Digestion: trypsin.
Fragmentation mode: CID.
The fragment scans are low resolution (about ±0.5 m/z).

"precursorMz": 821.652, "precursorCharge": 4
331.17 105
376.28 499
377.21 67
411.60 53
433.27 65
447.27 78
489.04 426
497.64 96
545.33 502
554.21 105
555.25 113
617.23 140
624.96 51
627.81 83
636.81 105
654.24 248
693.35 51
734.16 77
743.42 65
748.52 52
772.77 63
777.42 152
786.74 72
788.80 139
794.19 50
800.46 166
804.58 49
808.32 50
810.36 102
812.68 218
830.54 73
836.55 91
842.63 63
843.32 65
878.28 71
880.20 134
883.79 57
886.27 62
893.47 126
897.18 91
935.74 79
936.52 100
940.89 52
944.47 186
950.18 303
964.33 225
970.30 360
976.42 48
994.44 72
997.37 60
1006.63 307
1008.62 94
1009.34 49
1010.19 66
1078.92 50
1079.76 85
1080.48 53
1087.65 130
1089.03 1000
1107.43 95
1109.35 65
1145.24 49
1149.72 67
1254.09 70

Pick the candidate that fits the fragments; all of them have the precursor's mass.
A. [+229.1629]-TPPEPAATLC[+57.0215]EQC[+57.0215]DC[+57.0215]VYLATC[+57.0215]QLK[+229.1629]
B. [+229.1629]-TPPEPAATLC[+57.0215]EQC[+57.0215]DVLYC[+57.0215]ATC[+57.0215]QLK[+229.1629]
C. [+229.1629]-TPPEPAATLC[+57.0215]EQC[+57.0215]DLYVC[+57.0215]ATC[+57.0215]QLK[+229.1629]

The answer is [+229.1629]-TPPEPAATLC[+57.0215]EQC[+57.0215]DVLYC[+57.0215]ATC[+57.0215]QLK[+229.1629], option B. Series b and y, matched ions: 16 for A, 20 for B and 18 for C.

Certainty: 99%
Interpreted peaks: 376.28 (y1), 489.04 (y2), 617.23 (y3), 777.42 (y4), 555.25 (y7^2), 636.81 (y8^2), 693.35 (y9^2), 800.46 (y11^2), 880.20 (y12^2), 944.47 (y13^2), 1089.03 (y15^2), 331.17 (b1), 654.24 (b4), 893.47 (b7), 994.44 (b8), 1107.43 (b9), 950.18 (b15^2), 1006.63 (b16^2), 1254.09 (b20^2), 976.42 (b8-H2O), 940.89 (b15-H2O^2), 377.21 (y1 isotope)